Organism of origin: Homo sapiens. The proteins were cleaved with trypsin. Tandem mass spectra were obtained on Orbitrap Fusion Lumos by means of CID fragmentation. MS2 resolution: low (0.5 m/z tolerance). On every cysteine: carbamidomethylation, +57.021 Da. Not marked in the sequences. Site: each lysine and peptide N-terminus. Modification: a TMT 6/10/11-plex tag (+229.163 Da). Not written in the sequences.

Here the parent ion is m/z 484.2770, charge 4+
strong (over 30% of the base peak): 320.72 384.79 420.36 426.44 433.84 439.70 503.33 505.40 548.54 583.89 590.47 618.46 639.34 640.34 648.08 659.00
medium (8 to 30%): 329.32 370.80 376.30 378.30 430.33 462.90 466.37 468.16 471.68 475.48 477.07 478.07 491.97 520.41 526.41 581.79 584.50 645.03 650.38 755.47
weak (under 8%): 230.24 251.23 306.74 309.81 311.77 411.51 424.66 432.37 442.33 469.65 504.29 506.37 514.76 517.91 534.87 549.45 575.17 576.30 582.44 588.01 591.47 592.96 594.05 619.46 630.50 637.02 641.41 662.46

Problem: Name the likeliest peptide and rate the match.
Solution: GSEHQAIVQHLEK 99%

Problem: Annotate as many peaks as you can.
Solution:
ion	m/z
b4^2+	320.72
y1	376.30
y4^2+	378.30
b5^2+	384.79
b6^2+	420.36
b10^3+	439.70
y5^2+	442.33
b7^2+	477.07
y6^2+	491.97
b3	503.33
b3 M+1	504.29
y2	505.40
y2 M+1	506.37
b8^2+	526.41
y7^2+	548.54
y8^2+	583.89
b9^2+	590.47
y3	618.46
y3 M+1	619.46
b4	640.34
b4 M+1	641.41
y9^2+	648.08
b10^2+	659.00
y4	755.47

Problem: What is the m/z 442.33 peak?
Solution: m/z 442.33 represents y5^2+, namely the last 5 residues (QHLEK), charge 2+.